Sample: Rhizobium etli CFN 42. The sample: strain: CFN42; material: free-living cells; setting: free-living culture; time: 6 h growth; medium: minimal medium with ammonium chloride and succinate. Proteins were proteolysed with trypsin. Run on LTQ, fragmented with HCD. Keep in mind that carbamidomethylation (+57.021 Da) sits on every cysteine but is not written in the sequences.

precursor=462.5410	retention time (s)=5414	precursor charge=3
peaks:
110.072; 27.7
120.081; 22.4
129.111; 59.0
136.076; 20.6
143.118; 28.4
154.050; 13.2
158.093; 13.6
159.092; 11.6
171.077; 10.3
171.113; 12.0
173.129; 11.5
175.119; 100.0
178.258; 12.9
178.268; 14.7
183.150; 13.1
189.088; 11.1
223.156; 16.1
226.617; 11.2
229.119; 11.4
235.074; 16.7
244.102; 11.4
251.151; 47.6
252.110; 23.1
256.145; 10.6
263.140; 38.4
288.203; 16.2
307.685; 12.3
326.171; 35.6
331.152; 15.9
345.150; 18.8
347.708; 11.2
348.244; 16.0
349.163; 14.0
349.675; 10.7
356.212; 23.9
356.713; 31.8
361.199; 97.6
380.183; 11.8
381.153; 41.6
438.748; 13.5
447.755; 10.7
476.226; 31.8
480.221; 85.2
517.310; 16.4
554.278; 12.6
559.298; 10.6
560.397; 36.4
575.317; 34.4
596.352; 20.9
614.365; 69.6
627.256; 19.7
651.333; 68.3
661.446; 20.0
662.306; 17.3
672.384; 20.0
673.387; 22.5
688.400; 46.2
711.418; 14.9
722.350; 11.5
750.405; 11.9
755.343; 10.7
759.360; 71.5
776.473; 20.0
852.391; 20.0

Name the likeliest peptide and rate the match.
NHEVM[Oxidation]PWDWR (prob. 99%)

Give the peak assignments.
y1 +R (175.119) | y2 +W (361.199) | y3 +D (476.226) | y4 +W (662.306) | y5 +P (759.360) | y5 2+ (380.183) | b2 +NH (252.110) | b3 +E (381.153) | b4 +V (480.221) | b5 +M[Oxidation] (627.256) | y1-NH3 (158.093) | immonium H (110.072) | immonium W (159.092)
Likely interfering peptide: NPHLPLPPTAVAR, charge 3, m/z 461.60; its peaks: b3 (349.163) | y5 (517.310) | b5 (559.298) | y6 (614.365) | b6 (672.384) | y7 (711.418)